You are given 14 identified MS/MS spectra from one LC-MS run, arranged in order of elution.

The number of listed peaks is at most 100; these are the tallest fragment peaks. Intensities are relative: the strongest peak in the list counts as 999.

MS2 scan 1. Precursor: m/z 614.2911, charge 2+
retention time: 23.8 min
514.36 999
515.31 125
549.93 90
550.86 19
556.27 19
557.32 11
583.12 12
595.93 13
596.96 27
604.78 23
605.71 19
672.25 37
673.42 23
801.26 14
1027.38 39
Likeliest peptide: AEPEEPAVEEK
Confidence: highly likely, 90%
Modifications: none
Chemical formula: C52H82N12O22
Explained intensity: 73%
Backbone bonds with an ion: 2 of 10
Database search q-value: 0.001
Ions assigned: y6 = 672.25, y9 +PEE = 1027.38, y9^2 = 514.36

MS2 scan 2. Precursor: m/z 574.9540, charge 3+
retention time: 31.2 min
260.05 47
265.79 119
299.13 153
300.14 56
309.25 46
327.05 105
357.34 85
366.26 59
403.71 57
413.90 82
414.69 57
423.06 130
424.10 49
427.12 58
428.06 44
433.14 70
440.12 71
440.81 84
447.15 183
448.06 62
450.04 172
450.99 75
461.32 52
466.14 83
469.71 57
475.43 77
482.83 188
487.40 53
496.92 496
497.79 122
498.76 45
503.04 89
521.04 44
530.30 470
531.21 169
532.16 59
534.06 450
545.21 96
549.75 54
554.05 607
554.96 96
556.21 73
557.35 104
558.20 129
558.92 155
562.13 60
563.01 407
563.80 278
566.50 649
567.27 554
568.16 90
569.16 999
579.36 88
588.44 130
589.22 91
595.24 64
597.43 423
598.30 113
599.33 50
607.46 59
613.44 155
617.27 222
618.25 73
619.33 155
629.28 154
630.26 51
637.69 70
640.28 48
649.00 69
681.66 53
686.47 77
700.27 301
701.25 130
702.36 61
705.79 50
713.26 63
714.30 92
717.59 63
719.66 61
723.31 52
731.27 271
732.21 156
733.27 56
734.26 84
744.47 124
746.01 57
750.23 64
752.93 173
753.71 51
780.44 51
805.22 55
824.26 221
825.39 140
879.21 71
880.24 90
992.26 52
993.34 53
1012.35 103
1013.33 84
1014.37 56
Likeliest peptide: AFAHPPEELNSPASQK
Confidence: almost certain, 99%
Modifications: none
Chemical formula: C76H115N21O25
Explained intensity: 35%
Backbone bonds with an ion: 8 of 15
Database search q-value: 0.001
Ions assigned: y4 = 433.14, y5 +P = 530.30, y5^2 = 265.79, y6 +S = 617.27, y7 +N = 731.27, y8^2 +L = 423.06, y14^2 = 752.93, b4 = 427.12, b7 +PPE = 750.23, b8 +E = 879.21, b9^2 +L = 496.92, b10^2 +N = 554.05, b11^2 +S = 597.43, y7-NH3 = 714.30, b11-H2O^2 = 588.44, precursor-H2O^3 = 569.16, y5 13C = 531.21, y6 13C = 618.25, y7 13C = 732.21

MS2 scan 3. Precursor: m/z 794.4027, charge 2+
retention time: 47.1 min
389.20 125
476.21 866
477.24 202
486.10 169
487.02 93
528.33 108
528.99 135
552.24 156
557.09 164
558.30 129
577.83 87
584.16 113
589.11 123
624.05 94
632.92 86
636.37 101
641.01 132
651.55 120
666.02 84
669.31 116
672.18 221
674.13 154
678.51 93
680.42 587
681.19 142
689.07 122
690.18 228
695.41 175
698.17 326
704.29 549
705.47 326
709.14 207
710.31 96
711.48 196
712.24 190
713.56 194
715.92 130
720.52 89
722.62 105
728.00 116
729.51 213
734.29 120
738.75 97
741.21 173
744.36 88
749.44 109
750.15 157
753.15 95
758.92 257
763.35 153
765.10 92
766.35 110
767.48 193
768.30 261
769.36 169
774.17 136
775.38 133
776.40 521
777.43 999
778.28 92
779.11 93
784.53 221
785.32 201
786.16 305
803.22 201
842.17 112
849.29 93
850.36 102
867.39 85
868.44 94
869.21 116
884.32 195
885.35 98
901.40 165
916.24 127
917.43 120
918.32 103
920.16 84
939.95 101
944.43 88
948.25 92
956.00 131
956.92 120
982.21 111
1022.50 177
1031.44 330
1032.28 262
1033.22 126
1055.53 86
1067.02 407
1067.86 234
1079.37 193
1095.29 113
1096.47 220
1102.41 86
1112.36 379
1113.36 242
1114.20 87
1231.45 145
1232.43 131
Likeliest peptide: DIQEANNVDISTLR
Confidence: almost certain, 99%
Modifications: none
Chemical formula: C65H110N20O26
Explained intensity: 29%
Backbone bonds with an ion: 8 of 13
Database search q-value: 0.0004
Ions assigned: y3 +TLR = 389.20, y4 +S = 476.21, y6 +DI = 704.29, y8 +NV = 917.43, y9 +N = 1031.44, y10 +A = 1102.41, y11 +E = 1231.45, y12^2 +Q = 680.42, b4 = 486.10, b5 +A = 557.09, b8 +NNV = 884.32, b10 +DI = 1112.36, precursor-NH3^2 = 786.16, y4 13C = 477.24, y6 13C = 705.47, b8 13C = 885.35, y9 13C = 1032.28, b10 13C = 1113.36, y11 13C = 1232.43

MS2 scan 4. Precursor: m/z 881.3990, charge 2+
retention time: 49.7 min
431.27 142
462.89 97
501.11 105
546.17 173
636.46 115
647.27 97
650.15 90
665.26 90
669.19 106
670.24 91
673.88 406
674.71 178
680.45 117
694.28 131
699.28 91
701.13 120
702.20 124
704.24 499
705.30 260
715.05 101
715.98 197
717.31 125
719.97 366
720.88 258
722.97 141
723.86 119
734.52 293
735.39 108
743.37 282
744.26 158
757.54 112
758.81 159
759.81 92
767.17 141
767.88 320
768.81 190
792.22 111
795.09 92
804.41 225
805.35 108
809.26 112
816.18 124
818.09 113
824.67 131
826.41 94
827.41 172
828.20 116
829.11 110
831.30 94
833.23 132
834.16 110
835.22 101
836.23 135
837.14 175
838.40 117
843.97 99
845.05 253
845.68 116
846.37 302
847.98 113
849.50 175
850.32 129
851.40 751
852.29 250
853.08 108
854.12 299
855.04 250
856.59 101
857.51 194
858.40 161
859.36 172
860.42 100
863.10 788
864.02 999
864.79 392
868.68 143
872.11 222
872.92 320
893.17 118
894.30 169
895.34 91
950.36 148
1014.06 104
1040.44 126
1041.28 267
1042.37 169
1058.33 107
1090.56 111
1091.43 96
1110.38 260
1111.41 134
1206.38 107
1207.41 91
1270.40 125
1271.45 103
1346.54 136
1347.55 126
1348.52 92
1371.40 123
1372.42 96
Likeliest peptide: LYNTC[+57.0215]C[+57.0215]VFGTDGNLK
Confidence: almost certain, 99%
Modifications: carbamidomethylation on C5 and carbamidomethylation on C6
Chemical formula: C75H116N20O25S2
Explained intensity: 23%
Backbone bonds with an ion: 8 of 14
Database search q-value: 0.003
Ions assigned: y4 = 431.27, y5 +D = 546.17, y6 +T = 647.27, y7 +G = 704.24, y8 +F = 851.40, y9 +V = 950.36, y10 +C[+57.0215] = 1110.38, y11 +C[+57.0215] = 1270.40, b8 = 1058.33, b7-H2O = 893.17, b7-NH3 = 894.30, b8-H2O = 1040.44, b8-NH3 = 1041.28, y12 or b12-NH3 = 1371.40, y7 13C = 705.30, y8 13C = 852.29, b7-NH3 13C = 895.34, b8-NH3 13C = 1042.37, y10 13C = 1111.41, y11 13C = 1271.45

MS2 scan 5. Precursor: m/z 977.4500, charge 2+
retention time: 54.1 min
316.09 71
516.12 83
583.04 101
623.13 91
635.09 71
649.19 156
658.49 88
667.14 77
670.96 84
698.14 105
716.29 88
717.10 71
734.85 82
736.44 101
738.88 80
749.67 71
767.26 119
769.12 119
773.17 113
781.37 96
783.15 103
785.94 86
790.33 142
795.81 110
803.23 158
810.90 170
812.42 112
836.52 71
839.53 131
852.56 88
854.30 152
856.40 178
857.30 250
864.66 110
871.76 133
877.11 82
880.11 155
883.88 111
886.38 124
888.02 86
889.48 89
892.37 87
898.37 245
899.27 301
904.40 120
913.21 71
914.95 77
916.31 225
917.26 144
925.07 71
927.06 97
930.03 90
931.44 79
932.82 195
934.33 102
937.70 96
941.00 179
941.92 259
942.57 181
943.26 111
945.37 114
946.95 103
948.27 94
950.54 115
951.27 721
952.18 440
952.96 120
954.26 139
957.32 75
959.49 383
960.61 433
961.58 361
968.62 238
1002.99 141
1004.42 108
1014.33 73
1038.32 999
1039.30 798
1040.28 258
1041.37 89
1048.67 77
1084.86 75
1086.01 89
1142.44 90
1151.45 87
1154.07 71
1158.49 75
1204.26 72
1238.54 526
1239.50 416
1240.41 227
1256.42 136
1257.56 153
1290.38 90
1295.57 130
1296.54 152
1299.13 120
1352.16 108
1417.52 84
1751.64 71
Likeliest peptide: LSEADSISLSPDSDDFAGK
Confidence: almost certain, 99%
Modifications: none
Chemical formula: C82H128N20O35
Explained intensity: 36%
Backbone bonds with an ion: 7 of 18
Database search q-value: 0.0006
Ions assigned: y8 = 854.30, y9 +P = 951.27, y10 +S = 1038.32, y11 +L = 1151.45, y12 +S = 1238.54, b5 = 516.12, b7 +SI = 716.29, b8 +S = 803.23, b9 +L = 916.31, b14 = 1417.52, y6-NH3 = 635.09, y13-H2O^2 = 667.14, b7-H2O = 698.14, b9-H2O = 898.37, precursor-H2O^2 = 968.62, b9 13C = 917.26, y9 13C = 952.18, y10 13C = 1039.30, y12 13C = 1239.50

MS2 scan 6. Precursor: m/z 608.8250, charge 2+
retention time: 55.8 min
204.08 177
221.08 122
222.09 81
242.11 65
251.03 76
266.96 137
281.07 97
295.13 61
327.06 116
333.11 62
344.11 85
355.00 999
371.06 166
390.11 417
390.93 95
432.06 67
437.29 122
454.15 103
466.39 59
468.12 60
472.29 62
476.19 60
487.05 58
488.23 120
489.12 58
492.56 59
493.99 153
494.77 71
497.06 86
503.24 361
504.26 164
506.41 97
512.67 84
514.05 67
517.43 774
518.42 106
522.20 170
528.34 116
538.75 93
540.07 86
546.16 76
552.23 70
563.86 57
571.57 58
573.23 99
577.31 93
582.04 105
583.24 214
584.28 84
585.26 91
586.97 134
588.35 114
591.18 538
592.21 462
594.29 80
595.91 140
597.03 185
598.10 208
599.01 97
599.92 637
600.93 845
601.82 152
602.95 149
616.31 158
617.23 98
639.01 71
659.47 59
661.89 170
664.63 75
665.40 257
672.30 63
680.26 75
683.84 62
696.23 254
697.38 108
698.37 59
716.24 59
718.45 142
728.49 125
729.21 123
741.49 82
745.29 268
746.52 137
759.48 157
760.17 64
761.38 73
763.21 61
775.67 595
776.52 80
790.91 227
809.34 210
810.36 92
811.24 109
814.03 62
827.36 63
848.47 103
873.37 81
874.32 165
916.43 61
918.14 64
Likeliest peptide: ETLQEILGEGK
Confidence: almost certain, 99%
Modifications: none
Chemical formula: C52H89N13O20
Explained intensity: 22%
Backbone bonds with an ion: 7 of 10
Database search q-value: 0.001
Ions assigned: y2 +GK = 204.08, y3 +E = 333.11, y4 +G = 390.11, y5 +L = 503.24, y6 +I = 616.31, y7 +E = 745.29, y8 +Q = 873.37, y8^2 = 437.29, b3 +ETL = 344.11, b4 +Q = 472.29, b7 +EIL = 827.36, b4-H2O = 454.15, b5-H2O = 583.24, b7-H2O = 809.34, precursor-H2O^2 = 599.92, y4 13C = 390.93, y5 13C = 504.26, b5-H2O 13C = 584.28

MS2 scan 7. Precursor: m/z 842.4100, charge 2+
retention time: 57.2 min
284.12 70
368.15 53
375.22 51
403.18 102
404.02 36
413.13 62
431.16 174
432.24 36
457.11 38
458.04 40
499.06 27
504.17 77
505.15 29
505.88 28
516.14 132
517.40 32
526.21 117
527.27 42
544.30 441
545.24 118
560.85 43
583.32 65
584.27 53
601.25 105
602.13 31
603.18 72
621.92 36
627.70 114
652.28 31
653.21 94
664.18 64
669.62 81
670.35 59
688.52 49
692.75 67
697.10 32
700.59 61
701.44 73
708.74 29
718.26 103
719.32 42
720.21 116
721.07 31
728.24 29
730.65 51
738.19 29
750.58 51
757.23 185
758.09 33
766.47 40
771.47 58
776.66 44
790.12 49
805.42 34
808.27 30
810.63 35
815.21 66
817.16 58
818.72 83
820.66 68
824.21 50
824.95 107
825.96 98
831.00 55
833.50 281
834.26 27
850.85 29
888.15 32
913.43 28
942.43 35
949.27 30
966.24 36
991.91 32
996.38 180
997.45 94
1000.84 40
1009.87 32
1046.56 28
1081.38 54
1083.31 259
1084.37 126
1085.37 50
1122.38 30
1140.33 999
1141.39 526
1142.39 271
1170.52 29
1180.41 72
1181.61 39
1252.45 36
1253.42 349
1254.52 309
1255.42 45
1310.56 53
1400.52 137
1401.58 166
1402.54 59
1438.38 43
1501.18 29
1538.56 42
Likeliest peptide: SPVFLGSYDDVEEVK
Confidence: highly likely, 95%
Modifications: none
Chemical formula: C76H114N16O27
Explained intensity: 59%
Backbone bonds with an ion: 9 of 14
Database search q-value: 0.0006
Ions assigned: y3 +EVK = 375.22, y4 +E = 504.17, y5 +V = 603.18, y6 +D = 718.26, y8 +YD = 996.38, y9 +S = 1083.31, y10 +G = 1140.33, y11 +L = 1253.42, y11^2 = 627.70, y12 +F = 1400.52, b3 +SPV = 284.12, b4 +F = 431.16, b5 +L = 544.30, b6 +G = 601.25, b9 +SYD = 966.24, b10 +D = 1081.38, b11 +V = 1180.41, y7-H2O = 815.21, y10-H2O = 1122.38, b4-H2O = 413.13, b5-H2O = 526.21, b6-H2O = 583.32, b7-H2O = 670.35, a4 = 403.18, a5 = 516.14, b4 13C = 432.24, y4 13C = 505.15, b5-H2O 13C = 527.27, b5 13C = 545.24, b6 13C = 602.13, y6 13C = 719.32, y8 13C = 997.45, y9 13C = 1084.37, y10 13C = 1141.39, b11 13C = 1181.61, y11 13C = 1254.52

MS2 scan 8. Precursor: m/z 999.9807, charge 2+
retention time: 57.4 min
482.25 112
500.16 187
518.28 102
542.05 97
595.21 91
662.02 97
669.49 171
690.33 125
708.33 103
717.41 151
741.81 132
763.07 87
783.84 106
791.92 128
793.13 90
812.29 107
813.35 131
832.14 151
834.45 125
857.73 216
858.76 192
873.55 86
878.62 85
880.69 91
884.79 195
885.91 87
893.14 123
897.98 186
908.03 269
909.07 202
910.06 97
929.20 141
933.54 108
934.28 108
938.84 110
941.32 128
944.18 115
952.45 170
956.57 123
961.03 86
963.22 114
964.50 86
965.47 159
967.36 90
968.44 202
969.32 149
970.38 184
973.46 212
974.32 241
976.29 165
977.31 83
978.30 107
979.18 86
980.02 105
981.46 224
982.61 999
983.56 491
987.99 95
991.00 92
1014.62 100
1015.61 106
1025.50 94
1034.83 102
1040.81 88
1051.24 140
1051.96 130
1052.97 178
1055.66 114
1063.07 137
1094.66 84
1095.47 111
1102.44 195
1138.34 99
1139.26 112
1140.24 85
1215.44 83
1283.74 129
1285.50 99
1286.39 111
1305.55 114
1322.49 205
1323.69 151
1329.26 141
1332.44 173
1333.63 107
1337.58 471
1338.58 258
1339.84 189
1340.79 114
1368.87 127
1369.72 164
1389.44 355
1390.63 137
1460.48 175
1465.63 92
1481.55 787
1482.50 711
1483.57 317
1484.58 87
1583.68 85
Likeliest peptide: IAMTTPVFTETVDTEESK
Confidence: highly likely, 90%
Modifications: none
Chemical formula: C86H139N19O33S
Explained intensity: 14%
Backbone bonds with an ion: 4 of 17
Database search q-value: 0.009
Ions assigned: y6 = 708.33, y10 = 1138.34, y11 +F = 1285.50, y13 +PV = 1481.55, b5 = 518.28, y6-H2O = 690.33, b5-H2O = 500.16, precursor-H2O^2 = 991.00, y13 13C = 1482.50

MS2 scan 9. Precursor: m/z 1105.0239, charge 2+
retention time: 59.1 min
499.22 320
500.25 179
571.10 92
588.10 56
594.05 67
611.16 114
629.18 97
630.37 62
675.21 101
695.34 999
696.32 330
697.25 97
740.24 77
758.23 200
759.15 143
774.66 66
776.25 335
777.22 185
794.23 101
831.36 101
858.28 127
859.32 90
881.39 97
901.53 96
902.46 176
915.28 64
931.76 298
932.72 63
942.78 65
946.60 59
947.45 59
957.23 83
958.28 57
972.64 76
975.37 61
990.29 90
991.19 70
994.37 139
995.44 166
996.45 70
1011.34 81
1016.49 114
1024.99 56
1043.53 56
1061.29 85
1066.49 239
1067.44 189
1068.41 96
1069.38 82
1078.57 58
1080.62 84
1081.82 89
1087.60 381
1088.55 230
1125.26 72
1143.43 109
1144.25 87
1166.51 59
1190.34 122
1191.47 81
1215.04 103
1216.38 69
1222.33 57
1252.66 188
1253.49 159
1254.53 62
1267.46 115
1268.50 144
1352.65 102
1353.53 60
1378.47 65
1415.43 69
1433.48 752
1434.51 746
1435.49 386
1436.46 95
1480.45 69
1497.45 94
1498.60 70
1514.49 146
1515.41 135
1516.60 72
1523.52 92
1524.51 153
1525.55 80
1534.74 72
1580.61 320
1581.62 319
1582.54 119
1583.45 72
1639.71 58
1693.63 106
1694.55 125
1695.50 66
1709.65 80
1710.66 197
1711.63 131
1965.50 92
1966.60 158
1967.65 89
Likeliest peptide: TSQQALFPDNIYGVDSGGDPK
Confidence: almost certain, 98%
Modifications: none
Chemical formula: C96H145N25O35
Explained intensity: 29%
Backbone bonds with an ion: 6 of 20
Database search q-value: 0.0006
Ions assigned: y7 = 675.21, y9 +GV = 831.36, y10 +Y = 994.37, y14 = 1433.48, y15 +F = 1580.61, y16 +L = 1693.63, b6 = 629.18, b7 +F = 776.25, b12 = 1378.47, b14 +GV = 1534.74, y14-H2O = 1415.43, b5-NH3 = 499.22, b7-H2O = 758.23, b6-H2O or y12^2 = 611.16, b7 13C = 777.22, y14 13C = 1434.51, y15 13C = 1581.62, y16 13C = 1694.55

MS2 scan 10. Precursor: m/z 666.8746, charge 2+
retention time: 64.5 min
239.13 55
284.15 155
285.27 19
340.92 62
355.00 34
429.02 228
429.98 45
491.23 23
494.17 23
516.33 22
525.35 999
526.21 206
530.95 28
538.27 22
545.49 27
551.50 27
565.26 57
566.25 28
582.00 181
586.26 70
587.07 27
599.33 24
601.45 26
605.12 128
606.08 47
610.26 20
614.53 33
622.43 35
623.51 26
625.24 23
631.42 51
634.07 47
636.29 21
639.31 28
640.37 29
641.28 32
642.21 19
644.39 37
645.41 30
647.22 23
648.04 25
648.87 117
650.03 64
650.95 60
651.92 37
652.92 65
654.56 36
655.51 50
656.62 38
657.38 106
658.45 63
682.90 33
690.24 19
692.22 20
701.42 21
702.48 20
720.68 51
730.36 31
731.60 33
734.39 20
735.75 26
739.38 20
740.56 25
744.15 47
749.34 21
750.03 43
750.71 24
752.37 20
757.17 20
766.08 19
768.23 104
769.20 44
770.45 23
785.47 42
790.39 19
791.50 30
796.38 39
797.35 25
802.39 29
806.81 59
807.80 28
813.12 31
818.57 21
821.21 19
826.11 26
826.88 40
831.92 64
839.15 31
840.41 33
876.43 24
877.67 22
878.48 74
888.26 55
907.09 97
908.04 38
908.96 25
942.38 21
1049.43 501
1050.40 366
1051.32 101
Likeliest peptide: GLIPLAYDIETK
Confidence: highly likely, 90%
Modifications: none
Chemical formula: C62H101N13O19
Explained intensity: 42%
Backbone bonds with an ion: 5 of 11
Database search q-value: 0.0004
Ions assigned: y5 = 605.12, y6 +Y = 768.23, y9 +PLA = 1049.43, y9^2 = 525.35, y10^2 +I = 582.00, b3 +GLI = 284.15, b5 +PL = 494.17, b6 +A = 565.26, b6 13C = 566.25, y5 13C = 606.08, y6 13C = 769.20, y9 13C = 1050.40

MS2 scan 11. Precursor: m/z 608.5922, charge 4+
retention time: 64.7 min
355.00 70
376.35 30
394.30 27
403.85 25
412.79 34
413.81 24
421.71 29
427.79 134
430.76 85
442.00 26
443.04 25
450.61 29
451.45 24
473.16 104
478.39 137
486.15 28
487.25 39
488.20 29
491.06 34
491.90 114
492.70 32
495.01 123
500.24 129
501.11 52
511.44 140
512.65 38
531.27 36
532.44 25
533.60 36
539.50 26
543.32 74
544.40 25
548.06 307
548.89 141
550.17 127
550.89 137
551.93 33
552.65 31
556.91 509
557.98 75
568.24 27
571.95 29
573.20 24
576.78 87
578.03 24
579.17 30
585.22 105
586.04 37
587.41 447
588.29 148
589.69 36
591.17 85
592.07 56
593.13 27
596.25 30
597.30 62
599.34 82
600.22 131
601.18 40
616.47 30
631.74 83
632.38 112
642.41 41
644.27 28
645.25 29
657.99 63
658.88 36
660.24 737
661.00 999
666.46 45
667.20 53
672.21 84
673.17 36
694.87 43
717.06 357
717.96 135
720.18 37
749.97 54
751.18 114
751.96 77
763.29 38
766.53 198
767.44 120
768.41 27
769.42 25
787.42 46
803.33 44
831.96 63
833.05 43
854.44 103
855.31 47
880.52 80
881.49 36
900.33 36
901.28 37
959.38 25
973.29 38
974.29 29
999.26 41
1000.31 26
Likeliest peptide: KNDLNSPMVLGYPSKPIGLFIK
Confidence: highly likely, 90%
Modifications: none
Chemical formula: C113H183N27O30S
Explained intensity: 34%
Backbone bonds with an ion: 6 of 21
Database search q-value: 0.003
Ions assigned: y7 = 787.42, y11^2 = 631.74, y12^2 +G = 660.24, y13^2 +L = 717.06, y13^3 = 478.39, y14^2 +V = 766.53, y14^3 = 511.44, y16^3 +PM = 587.41, b6 = 672.21, b8 +PM = 900.33, b9^2 +V = 500.24, b10^2 +L = 556.91, b5 or b11^2 = 585.22, b6 13C = 673.17

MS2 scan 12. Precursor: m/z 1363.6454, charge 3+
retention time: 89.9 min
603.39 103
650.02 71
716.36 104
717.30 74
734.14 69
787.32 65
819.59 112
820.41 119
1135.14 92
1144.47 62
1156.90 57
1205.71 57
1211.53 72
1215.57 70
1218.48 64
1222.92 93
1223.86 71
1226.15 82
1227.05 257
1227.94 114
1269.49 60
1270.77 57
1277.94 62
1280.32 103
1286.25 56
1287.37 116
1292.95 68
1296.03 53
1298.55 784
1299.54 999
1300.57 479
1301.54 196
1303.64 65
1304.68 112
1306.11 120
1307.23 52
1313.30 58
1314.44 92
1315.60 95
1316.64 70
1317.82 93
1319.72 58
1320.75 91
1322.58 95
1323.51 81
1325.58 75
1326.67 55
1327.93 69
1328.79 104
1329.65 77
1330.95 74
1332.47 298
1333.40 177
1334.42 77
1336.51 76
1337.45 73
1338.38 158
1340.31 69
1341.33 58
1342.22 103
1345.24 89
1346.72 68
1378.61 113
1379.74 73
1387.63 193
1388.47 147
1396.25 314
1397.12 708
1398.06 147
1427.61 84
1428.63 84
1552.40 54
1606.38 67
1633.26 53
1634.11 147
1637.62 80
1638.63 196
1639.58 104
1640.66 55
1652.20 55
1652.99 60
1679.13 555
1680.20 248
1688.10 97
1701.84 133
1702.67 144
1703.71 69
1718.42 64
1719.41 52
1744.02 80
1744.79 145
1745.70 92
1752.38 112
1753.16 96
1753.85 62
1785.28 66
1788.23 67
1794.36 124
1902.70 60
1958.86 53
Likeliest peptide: AATSGQAFPQC[+57.0215]VFDHWDMLSSDPLEPGSQAAAIVTDIR
Confidence: highly likely, 90%
Modifications: carbamidomethylation on C11
Chemical formula: C178H270N48O59S2
Explained intensity: 15%
Backbone bonds with an ion: 6 of 37
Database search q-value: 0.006
Ions assigned: y5 = 603.39, y7 +AI = 787.32, y13 = 1298.55, y13^2 = 650.02, y14 +E = 1427.61, y16^2 +PL = 819.59, b12 = 1218.48, b25^2 = 1396.25, b33^2 = 1744.02, b24-H2O^2 = 1322.58, y6 or b8-H2O = 716.36, y14 13C = 1428.63

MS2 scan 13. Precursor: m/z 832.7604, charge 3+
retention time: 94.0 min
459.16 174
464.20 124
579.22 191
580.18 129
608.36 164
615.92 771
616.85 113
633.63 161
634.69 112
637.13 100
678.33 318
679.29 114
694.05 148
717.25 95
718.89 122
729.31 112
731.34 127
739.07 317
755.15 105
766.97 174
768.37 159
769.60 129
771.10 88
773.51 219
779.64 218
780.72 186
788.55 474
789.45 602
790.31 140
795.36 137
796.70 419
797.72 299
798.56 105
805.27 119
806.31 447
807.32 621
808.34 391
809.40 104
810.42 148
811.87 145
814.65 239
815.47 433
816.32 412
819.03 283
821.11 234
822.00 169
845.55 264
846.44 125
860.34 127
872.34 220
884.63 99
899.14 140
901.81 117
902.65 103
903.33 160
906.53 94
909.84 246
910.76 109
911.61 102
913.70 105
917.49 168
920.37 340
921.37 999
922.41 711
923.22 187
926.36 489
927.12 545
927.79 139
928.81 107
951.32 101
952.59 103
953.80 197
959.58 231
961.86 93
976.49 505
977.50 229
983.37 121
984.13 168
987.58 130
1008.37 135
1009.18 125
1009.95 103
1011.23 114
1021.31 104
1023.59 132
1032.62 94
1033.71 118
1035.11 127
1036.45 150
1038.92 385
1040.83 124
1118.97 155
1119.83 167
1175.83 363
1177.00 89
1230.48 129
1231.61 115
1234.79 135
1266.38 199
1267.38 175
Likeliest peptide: FGEVNFIIDSGSPLVDGAVDGFLK
Confidence: highly likely, 90%
Modifications: none
Chemical formula: C115H174N26O36
Explained intensity: 35%
Backbone bonds with an ion: 12 of 23
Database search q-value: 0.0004
Ions assigned: y4 = 464.20, y5 +D = 579.22, y6 +V = 678.33, y8 +GA = 806.31, y9 +D = 921.37, y12^2 +PLV = 615.92, y17^2 = 845.55, y20^2 +NFI = 1032.62, b7 = 807.32, b8 +I = 920.37, b14^2 = 739.07, b15^2 +V = 788.55, b18^2 +DGA = 909.84, b19^2 +V = 959.58, b22^2 +DGF = 1118.97, b23^2 +L = 1175.83, y15^2 or y7-H2O = 731.34, b8-NH3 or y9-H2O = 903.33, y6 13C = 679.29, b7 13C = 808.34, y9 13C = 922.41

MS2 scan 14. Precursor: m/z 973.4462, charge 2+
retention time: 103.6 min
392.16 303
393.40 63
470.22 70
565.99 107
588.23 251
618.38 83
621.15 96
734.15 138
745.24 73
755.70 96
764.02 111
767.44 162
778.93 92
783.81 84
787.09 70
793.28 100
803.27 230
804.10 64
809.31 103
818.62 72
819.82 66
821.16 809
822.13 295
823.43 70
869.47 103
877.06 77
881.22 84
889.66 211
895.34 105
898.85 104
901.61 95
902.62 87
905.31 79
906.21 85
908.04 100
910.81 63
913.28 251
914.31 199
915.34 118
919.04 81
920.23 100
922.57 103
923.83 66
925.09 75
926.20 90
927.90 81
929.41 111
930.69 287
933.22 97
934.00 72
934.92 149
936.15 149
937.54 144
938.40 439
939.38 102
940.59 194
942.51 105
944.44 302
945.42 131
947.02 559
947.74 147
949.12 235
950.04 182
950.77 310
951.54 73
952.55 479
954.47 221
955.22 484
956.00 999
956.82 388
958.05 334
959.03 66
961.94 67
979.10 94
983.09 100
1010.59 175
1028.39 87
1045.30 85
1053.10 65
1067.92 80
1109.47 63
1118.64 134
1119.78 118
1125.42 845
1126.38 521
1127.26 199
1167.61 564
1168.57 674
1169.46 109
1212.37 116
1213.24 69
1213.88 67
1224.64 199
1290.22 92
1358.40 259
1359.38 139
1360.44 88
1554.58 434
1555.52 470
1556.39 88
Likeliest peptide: DGDWFLSPPDDIPVPEF
Confidence: highly likely, 90%
Modifications: none
Chemical formula: C92H124N18O29
Explained intensity: 29%
Backbone bonds with an ion: 6 of 16
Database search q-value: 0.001
Ions assigned: y3 +PEF = 392.16, y5 +PV = 588.23, y9 = 1028.39, y10 +P = 1125.42, y11 +S = 1212.37, b5 = 621.15, b6 +L = 734.15, b7 +S = 821.16, b12 = 1358.40, b14 +PV = 1554.58, y8-H2O = 913.28, b7-H2O = 803.27, a7 = 793.28, b7-H2O 13C = 804.10, b7 13C = 822.13, y10 13C = 1126.38, y11 13C = 1213.24, b12 13C = 1359.38, b14 13C = 1555.52

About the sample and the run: Enzyme used for proteolysis: trypsin. Acquired with CID fragmentation. Low-resolution MS/MS; allow 0.5 m/z on fragment masses.